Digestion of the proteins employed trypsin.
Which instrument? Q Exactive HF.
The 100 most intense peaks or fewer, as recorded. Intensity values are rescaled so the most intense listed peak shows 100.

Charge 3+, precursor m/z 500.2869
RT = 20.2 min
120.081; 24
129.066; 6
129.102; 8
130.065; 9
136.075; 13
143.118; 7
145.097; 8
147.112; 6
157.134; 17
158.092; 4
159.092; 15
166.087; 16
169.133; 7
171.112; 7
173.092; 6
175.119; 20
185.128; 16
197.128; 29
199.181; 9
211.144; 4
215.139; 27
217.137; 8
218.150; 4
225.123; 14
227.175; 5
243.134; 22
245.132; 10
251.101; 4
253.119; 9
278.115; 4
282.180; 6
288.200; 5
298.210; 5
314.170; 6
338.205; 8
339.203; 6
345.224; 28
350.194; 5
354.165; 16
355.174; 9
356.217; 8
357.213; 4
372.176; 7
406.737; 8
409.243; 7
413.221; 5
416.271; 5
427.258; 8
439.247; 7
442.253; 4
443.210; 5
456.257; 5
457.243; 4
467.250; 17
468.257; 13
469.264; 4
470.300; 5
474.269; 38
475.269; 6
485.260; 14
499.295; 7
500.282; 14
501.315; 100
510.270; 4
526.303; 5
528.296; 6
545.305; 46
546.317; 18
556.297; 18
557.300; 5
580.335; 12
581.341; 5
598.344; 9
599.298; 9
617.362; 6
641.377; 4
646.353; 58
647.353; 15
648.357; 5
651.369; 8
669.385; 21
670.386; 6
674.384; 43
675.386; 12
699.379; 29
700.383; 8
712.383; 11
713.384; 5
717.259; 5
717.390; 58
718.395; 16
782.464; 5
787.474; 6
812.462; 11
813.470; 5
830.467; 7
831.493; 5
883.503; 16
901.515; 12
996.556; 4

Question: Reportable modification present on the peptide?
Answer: No reportable modification.

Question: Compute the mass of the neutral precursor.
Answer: 1497.839 Da; that is (m/z − 1.00728) times 3.

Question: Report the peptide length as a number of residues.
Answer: 14 residues long.

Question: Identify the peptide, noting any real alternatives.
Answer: EIELIAIATAEGIR
ID confidence: 0.99

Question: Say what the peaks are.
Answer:
- int. GI-CO, 143.118
- int. AT-CO, 145.097
- int. IA-CO, 157.134
- y1-NH3, 158.092
- int. GI, 171.112
- int. AT, 173.092
- y1, 175.119
- int. IA, 185.128
- int. LI-CO, 199.181
- a2, 215.139
- b2-H2O, 225.123
- int. LI, 227.175
- b2, 243.134
- y2, 288.200
- int. LIA, 298.210
- int. IEL-H2O, 338.205
- y3, 345.224
- y7-H2O++, 350.194
- b3-H2O, 354.165
- int. IEL, 356.217
- int. AIAT, 357.213
- b3, 372.176
- y8-H2O++, 406.737
- int. ELIA, 427.258
- y9-H2O++, 442.253
- y4-H2O, 456.257
- y4-NH3, 457.243
- b4-H2O, 467.250
- y4, 474.269
- y4 M+1, 475.269
- b4, 485.260
- y5, 545.305
- b5-H2O, 580.335
- b5-H2O M+1, 581.341
- b5, 598.344
- y6, 646.353
- y6 M+1, 647.353
- y6 M+2, 648.357
- b6-H2O, 651.369
- b6, 669.385
- b6 M+1, 670.386
- y7-H2O, 699.379
- y7-H2O M+1, 700.383
- y7, 717.390
- y7 M+1, 718.395
- b7, 782.464
- y8-H2O, 812.462
- y8-H2O M+1, 813.470
- y8, 830.467
- y9-H2O, 883.503
- y9, 901.515

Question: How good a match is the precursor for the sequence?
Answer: The computed m/z is 500.2874; the error is therefore -0.9 ppm.

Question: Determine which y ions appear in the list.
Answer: y1, y2, y3, y4, y5, y6, y7, y8 and y9.